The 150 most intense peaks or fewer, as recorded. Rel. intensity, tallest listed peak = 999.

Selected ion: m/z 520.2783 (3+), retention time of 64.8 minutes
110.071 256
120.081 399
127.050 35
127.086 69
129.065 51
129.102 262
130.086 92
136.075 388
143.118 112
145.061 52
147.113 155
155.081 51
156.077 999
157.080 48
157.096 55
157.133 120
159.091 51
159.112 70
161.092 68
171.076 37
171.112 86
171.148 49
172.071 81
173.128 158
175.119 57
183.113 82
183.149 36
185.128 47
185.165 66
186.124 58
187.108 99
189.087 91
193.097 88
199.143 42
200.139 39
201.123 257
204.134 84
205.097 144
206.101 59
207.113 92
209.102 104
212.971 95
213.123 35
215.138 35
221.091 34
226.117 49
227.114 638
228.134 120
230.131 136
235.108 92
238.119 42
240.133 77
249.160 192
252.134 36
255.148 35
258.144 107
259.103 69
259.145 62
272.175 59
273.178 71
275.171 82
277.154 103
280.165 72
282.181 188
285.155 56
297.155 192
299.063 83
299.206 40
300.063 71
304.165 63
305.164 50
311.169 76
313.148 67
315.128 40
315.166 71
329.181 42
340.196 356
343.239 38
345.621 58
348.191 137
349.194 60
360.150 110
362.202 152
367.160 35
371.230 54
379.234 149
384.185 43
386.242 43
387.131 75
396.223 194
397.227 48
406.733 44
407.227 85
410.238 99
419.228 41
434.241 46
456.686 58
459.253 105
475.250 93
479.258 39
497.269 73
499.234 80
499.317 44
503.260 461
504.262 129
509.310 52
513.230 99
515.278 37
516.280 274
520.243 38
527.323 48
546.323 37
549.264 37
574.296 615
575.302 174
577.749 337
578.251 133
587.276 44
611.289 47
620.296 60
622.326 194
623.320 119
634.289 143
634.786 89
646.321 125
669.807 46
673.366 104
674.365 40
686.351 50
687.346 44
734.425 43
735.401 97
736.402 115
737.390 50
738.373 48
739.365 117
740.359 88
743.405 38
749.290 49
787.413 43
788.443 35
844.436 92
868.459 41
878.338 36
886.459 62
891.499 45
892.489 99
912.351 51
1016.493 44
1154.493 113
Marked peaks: 110.071 = imm H, 136.075 = imm Y, 156.077 = y1, 157.080 = y1 isotope, 173.128 = a2, 183.113 = b2-H2O, 201.123 = b2, 209.102 = y2-H2O, 227.114 = y2, 228.134 = int. VAG, 240.133 = int. SVA-H2O, 252.134 = y4²⁺, 258.144 = int. SVA, 259.103 = int. SGN, 282.181 = b3-H2O, 285.155 = int. NVA, 315.166 = int. SVAG, 329.181 = int. AGVT, 340.196 = y3, 348.191 = int. AYL, 349.194 = int. AYL isotope, 360.150 = int. TSGN, 371.230 = b4, 410.238 = b5-H2O, 419.228 = int. AYLA, 503.260 = y4, 504.262 = y4 isotope, 509.310 = b6-H2O, 527.323 = b6, 574.296 = y5, 575.302 = y5 isotope, 673.366 = y6, 674.365 = y6 isotope, 787.413 = y7, 844.436 = y8, 868.459 = b10-H2O, 886.459 = b10
Best hit: ISVAGVTSGNVAYLAH
Chance of being right: 99%
Elemental formula: C69H111N19O22 | Matched intensity: 41% | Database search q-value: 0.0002 | Protein: Aspartate aminotransferase, mitochondrial (GOT2, P12344) | Position in protein: 408-423 | Precursor neutral mass: 1557.813 Da | Order taken from the database: I1-S2, V3-A4, G5-V6, T7-S8

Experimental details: Source species: Bos taurus. Sample details: strain: German Holstein; material: kidney cortex and medulla; medium: total mixed ration, 15% crude protein. Proteins were cut into peptides with trypsin. Acquired on Q Exactive HF.